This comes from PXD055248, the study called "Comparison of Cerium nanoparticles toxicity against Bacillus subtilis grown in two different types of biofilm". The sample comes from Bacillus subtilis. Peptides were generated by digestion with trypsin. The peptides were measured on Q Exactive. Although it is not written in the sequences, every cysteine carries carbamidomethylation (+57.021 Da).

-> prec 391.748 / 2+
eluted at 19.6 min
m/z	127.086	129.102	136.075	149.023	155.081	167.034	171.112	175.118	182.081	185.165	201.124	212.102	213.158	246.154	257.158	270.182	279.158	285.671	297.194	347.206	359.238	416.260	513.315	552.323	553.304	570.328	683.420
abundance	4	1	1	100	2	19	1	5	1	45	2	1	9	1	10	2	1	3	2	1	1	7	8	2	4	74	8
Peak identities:
m/z 570.328: y6
m/z 185.165: a2
m/z 257.158: y5++
m/z 213.158: b2
m/z 513.315: y5
m/z 683.420: y7
m/z 416.260: y4
m/z 175.118: y1
m/z 553.304: y6-NH3
m/z 127.086: int. GP-CO
m/z 285.671: y6++
m/z 155.081: int. GP
m/z 270.182: b3
m/z 246.154: y2
m/z 212.102: int. GPG
m/z 359.238: y3
m/z 171.112: int. IG
Likeliest peptide: VIGPGLAR (99%)
Matched intensity: 59%
Protein match: Putative sugar phosphate isomerase YwlF (ywlF, P39156)
Residues: 111-118